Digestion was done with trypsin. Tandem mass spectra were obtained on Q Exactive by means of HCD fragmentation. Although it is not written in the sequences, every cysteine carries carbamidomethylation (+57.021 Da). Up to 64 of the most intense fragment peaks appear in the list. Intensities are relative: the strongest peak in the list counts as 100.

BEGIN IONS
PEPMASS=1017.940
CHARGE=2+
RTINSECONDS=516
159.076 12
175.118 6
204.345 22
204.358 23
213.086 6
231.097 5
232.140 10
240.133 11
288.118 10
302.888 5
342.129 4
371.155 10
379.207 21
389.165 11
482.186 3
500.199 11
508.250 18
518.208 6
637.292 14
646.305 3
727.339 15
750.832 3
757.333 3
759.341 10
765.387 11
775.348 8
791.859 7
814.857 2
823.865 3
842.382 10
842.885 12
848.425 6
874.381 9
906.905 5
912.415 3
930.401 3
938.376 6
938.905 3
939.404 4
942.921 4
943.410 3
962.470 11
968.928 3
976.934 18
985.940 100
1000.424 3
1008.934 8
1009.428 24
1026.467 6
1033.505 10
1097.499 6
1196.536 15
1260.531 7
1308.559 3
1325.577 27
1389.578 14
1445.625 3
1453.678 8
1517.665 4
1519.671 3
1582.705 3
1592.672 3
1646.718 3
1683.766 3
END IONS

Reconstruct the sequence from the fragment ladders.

Converting the precursor at m/z 1017.940 (2+) to neutral mass gives 2033.865 Da.

y series, reading in from the C-terminus, initial value water plus a proton (19.018):
y1 175.118: +156.100 = R
y2 232.140: +57.022 = G
y3 379.207: +147.067 = F
y4 508.250: +129.043 = E
y5 637.292: +129.042 = E
y6 765.387: +128.095 = K
y7 912.415: +147.028 = M(+15.99)
y8 1026.467: +114.052 = N
y9 1097.499: +71.032 = A
y10 1260.531: +163.032 = M(+31.99)
y11 1389.578: +129.047 = E
y12 1517.665: +128.087 = K
y13 1646.718: +129.053 = E
Subtracting the last y ion from MH+: 388.15 = a gap, not read here

b ladder, read from the N-terminal end, beginning with a proton (1.007):
b2 159.076: +158.069 = a gap that could be A + S, or G + T
b3 288.118: +129.042 = E
b4 389.165: +101.047 = T
b5 518.208: +129.043 = E
b6 646.305: +128.097 = K
b7 775.348: +129.043 = E
b8 938.376: +163.028 = M(+31.99)
b9 1009.428: +71.052 = A

That gives [gap 158.069]ETEKEM(+31.99)ANM(+15.99)KEEFGR; these steps do not settle the rest.

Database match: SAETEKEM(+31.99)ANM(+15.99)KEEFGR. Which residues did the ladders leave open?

- SA: calculated 158.069, observed 158.069
The peptide's calculated mass is 2033.867 Da.

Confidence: 90%
Labelled peaks: precursor-64^2 = 985.940 | y11-64 = 1325.577 | b9 = 1009.428 | y3 = 379.207 | y4 = 508.250 | y10-64 = 1196.536 | y12-64^2 = 727.339 | y11 = 1389.578 | y5 = 637.292 | b2 = 159.076 | y14-64^2 13C = 842.885 | b4 = 389.165 | y8-64 = 962.470 | b5-18 = 500.199 | y6 = 765.387 | y12^2 = 759.341 | y2 = 232.140 | y14-64^2 = 842.382 | b3 = 288.118 | y9-64 = 1033.505 | b4-18 = 371.155 | y14^2 = 874.381 | b7 = 775.348 | precursor-18^2 = 1008.934 | y12-64 = 1453.678 | y13-64^2 = 791.859 | y10 = 1260.531 | y7-64 = 848.425 | y9 = 1097.499 | y1 = 175.118 | b8 = 938.376 | y8 = 1026.467 | b5 = 518.208 | internal-ET-18 = 213.086 | y15-64^2 = 906.905 | internal-ET = 231.097 | y12 = 1517.665 | y15^2 13C = 939.404 | y14-64 = 1683.766 | b14-64 = 1592.672 | y13-64 = 1582.705 | y12-17^2 = 750.832 | b6 = 646.305 | y13 = 1646.718 | y13^2 = 823.865 | y15^2 = 938.905 | b7-18 = 757.333 | y15-17^2 = 930.401 | y7 = 912.415 | y13-18^2 = 814.857